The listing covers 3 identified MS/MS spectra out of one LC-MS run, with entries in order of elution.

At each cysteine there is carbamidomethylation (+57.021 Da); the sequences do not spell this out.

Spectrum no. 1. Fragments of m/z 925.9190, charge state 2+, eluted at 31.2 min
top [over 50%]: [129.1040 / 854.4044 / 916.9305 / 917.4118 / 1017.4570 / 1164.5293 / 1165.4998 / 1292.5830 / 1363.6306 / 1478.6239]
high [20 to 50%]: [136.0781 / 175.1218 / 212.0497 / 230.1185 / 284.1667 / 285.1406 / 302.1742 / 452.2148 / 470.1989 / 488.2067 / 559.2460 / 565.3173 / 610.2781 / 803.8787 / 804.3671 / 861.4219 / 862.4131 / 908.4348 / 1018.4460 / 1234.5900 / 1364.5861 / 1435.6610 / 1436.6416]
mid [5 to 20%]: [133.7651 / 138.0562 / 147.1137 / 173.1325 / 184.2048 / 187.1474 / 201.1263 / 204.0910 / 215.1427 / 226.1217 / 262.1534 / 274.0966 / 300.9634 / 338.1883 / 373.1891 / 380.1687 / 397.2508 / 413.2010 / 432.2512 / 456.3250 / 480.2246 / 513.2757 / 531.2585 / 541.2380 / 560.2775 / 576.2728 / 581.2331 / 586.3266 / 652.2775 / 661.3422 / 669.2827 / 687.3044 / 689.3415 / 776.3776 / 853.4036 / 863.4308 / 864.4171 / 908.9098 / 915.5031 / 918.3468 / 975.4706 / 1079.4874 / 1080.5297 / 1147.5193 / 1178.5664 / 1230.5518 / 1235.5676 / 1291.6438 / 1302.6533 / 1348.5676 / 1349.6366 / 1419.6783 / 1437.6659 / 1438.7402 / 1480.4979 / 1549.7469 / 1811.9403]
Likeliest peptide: EDKDAQFYCELNYR
Certainty: confident
Annotation:
y1: 175.1218
y2: 338.1883
y4: 565.3173
y6: 854.4044
y7: 1017.4570
y8: 1164.5293
y9: 1292.5830
y10: 1363.6306
y12++: 803.8787
b4: 488.2067
b5: 559.2460
b6: 687.3044
y8-NH3: 1147.5193
b4-H2O: 470.1989
b5-H2O: 541.2380
b6-H2O: 669.2827
precursor-NH3++: 917.4118
imm Y: 136.0781

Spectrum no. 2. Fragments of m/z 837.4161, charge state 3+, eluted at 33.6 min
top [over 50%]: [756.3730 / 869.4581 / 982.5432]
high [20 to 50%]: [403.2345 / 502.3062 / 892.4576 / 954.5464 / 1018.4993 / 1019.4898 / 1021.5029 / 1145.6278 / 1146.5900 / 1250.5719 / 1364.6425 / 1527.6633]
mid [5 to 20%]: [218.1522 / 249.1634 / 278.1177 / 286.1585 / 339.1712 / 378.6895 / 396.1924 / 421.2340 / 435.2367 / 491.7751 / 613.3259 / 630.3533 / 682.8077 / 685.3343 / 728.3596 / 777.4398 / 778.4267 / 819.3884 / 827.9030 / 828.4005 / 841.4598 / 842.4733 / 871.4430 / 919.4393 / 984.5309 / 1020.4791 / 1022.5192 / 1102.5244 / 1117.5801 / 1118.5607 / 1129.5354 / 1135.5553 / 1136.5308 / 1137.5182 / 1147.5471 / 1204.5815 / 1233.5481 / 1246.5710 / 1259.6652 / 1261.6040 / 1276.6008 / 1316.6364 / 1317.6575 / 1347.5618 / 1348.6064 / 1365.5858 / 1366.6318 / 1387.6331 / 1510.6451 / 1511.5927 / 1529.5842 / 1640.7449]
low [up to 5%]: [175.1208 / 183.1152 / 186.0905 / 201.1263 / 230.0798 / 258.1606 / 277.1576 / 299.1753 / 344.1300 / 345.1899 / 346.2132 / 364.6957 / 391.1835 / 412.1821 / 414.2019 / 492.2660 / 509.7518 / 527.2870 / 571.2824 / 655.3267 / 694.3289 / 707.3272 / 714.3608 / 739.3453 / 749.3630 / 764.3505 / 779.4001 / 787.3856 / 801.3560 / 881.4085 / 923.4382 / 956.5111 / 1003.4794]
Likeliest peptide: WLVEYGRNQDFM[+15.9949]NVYYQIR
Certainty: fairly confident
Annotation:
y1: 175.1208
y6: 841.4598
y6++: 421.2340
y8: 1102.5244
y10: 1364.6425
y10++: 682.8077
b8: 1018.4993
b8++: 509.7518
b9: 1146.5900
b10: 1261.6040
b9-NH3: 1129.5354

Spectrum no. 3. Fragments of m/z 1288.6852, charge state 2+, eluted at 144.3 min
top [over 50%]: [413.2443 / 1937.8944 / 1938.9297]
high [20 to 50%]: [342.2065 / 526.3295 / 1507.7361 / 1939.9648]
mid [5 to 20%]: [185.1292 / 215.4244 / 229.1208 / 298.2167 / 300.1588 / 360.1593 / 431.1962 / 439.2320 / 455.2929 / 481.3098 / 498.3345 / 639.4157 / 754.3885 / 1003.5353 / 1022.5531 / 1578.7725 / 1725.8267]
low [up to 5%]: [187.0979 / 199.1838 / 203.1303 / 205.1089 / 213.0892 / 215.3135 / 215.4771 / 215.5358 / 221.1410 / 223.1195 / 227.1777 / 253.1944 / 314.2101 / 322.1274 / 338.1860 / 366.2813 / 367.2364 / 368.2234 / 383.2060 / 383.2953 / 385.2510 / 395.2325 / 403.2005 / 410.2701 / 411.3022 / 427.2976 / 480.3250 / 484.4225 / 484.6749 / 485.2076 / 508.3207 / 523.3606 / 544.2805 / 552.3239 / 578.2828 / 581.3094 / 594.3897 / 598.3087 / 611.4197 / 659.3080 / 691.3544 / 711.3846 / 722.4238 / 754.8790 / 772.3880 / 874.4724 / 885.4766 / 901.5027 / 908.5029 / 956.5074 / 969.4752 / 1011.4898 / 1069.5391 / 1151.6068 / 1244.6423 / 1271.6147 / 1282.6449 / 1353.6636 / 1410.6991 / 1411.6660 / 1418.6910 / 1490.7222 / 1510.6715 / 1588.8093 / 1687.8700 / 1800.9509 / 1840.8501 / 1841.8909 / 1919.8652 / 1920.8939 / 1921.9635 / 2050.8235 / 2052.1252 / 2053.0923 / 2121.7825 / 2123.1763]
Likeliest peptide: LDLIAIPDFAPGAMENWGLITYR
Certainty: confident
Annotation:
y2: 338.1860
y3: 439.2320
y4: 552.3239
y6: 722.4238
y7: 908.5029
y8: 1022.5531
y9: 1151.6068
y10: 1282.6449
y11: 1353.6636
y12: 1410.6991
y13: 1507.7361
y13++: 754.3885
y14: 1578.7725
y15: 1725.8267
y16: 1840.8501
y17: 1937.8944
y17++: 969.4752
b2: 229.1208
b3: 342.2065
b4: 455.2929
b5: 526.3295
b6: 639.4157
y13-NH3: 1490.7222
y17-NH3: 1920.8939
b5-H2O: 508.3207
a3: 314.2101
a4: 427.2976
a5: 498.3345
a6: 611.4197
internal-IA: 185.1292
internal-LI-CO: 199.1838
internal-PD: 213.0892
internal-LI: 227.1777
internal-LIA: 298.2167
internal-PDF: 360.1593
internal-GLIT: 385.2510
internal-LIAI: 411.3022
internal-DLIA: 413.2443
internal-PDFA: 431.1962

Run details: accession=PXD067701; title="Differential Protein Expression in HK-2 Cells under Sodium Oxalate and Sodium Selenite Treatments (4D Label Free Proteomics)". The specimen is from Homo sapiens. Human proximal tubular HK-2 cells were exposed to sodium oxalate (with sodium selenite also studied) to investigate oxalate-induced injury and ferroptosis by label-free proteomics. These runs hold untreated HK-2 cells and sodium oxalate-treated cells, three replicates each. Urea lysis, FASP trypsin digestion; nanoLC (EASY nLC 1200, 30 cm C18, 150 min gradient) on Q Exactive HF-X, data-dependent acquisition, HCD top 60. Experimental condition: strain: HK-2; material: cells; treatment: sodium oxalate. Proteins were cut into peptides with trypsin. These are HCD spectra.